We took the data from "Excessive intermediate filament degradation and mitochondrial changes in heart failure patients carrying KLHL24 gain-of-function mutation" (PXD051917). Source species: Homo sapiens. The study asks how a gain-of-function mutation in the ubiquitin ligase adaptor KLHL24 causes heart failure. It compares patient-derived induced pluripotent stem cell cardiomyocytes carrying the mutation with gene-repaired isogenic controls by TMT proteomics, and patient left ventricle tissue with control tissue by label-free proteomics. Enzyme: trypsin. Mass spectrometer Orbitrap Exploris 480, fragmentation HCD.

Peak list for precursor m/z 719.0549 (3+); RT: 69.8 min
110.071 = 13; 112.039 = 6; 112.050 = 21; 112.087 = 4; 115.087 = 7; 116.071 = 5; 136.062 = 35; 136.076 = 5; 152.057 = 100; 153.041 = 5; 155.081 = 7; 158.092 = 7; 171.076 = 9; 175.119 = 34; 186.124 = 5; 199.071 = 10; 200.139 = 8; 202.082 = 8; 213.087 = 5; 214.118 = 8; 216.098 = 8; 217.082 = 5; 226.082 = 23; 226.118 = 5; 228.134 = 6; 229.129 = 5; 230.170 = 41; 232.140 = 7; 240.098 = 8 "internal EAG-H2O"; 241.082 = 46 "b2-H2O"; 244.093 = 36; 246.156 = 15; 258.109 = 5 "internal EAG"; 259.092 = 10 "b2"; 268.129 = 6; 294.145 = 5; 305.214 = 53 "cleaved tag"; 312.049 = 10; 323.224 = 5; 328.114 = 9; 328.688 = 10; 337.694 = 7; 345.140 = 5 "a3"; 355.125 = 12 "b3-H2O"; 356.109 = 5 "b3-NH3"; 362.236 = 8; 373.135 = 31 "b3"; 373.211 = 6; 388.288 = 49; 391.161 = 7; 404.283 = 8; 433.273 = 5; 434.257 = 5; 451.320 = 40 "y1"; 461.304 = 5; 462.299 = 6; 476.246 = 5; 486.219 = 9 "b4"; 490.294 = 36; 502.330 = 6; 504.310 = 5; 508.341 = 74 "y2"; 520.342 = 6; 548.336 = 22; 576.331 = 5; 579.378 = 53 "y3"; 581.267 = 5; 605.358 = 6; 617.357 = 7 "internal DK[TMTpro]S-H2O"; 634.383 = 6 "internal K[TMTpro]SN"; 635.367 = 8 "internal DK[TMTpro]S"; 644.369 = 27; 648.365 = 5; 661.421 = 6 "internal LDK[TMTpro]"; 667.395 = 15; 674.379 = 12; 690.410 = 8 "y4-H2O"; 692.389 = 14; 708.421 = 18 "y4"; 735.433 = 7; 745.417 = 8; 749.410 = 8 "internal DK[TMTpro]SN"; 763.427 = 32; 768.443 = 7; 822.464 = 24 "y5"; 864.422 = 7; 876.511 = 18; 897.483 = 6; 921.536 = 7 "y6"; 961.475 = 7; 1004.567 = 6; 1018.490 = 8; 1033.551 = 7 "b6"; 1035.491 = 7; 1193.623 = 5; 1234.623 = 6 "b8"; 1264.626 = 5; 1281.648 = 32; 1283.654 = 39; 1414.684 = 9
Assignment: [Acetyl]-SENLDK[TMTpro]SNVNEAGK[TMTpro]
Probability: 99%
Alternative assignments: none
Calculated mass: 2154.1414 Da
Error: +0.7 ppm
Share of listed intensity explained: 32%
Bond coverage: 10 of 13
Order taken from the database: S1-E2, D5-K6, S7-N8
Likely also present: [TMTpro]-QATSALQQEETSEK[TMTpro]/3 at m/z 720.05, with 504.31 = b2, 605.36 = b3, 667.40 = y3, 692.39 = b4, 763.43 = b5, 768.44 = y4, 876.51 = b6, 897.48 = y5, 1004.57 = b7